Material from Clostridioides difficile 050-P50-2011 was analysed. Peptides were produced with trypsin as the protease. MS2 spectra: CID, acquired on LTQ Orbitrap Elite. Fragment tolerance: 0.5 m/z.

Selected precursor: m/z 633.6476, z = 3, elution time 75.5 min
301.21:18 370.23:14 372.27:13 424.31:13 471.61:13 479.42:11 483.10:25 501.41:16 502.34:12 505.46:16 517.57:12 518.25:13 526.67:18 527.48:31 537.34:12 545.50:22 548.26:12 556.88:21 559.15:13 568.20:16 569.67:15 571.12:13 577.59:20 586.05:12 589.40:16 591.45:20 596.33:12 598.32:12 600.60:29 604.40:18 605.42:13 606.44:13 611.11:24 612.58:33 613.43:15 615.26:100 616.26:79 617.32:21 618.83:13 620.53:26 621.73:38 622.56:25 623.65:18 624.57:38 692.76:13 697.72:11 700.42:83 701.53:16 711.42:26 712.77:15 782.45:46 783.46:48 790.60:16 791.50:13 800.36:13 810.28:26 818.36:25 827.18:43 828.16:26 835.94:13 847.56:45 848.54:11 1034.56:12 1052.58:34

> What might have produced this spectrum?
1. VFSDFDVNQFAQSLGPK | 99%

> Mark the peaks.
- 301.21: y3
- 424.31: y8++
- 501.41: y5
- 545.50: y10++
- 596.33: b5
- 600.60: b10++
- 700.42: y7
- 701.53: y7 iso1
- 711.42: b6
- 782.45: a7
- 783.46: y14++
- 827.18: y15++
- 847.56: y8
- 848.54: y8 iso1
- 1034.56: b9-H2O
- 1052.58: b9

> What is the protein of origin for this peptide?
Membrane protein (SAMEA1710456_01083, A0AAX3GXJ5), residues 103 to 119; it is shared, with other genes numbering 1.